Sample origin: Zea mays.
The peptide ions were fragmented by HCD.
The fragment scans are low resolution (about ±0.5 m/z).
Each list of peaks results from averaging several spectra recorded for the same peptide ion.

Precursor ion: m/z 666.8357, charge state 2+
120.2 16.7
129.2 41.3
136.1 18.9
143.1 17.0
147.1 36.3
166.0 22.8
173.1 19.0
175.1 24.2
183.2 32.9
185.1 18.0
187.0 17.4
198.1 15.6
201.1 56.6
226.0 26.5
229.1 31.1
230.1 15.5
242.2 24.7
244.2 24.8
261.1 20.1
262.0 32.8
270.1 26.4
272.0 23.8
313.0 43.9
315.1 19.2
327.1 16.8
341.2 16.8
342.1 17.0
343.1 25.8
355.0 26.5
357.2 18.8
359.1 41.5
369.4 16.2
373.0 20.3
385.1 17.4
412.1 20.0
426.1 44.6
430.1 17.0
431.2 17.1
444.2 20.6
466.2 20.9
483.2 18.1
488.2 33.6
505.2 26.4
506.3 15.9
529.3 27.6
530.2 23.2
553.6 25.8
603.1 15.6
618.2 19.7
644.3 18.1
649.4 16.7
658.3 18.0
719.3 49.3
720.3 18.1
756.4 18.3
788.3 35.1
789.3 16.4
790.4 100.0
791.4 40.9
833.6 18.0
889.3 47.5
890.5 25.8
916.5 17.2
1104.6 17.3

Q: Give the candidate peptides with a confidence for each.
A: LDNTVATLNEDK
Probability correct: 99%

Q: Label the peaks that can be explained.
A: y1 +K = 147.1, y2 +D = 262.0, y4 +NE = 505.2, y5 +L = 618.2, y6 +T = 719.3, y7 +A = 790.4, y8 +V = 889.3, y10 +NT = 1104.6, b2 +LD = 229.1, b3 +N = 343.1, b4 +T = 444.2, b4-H2O = 426.1, a2 = 201.1, a3 = 315.1, y6 M+1 = 720.3, y7 M+1 = 791.4, y8 M+1 = 890.5

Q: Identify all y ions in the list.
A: y1, y2, y4, y5, y6, y7, y8 and y10.

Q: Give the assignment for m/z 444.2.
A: The ion at m/z 444.2 is b4, corresponding to the first 4 residues (LDNT), charge 1+.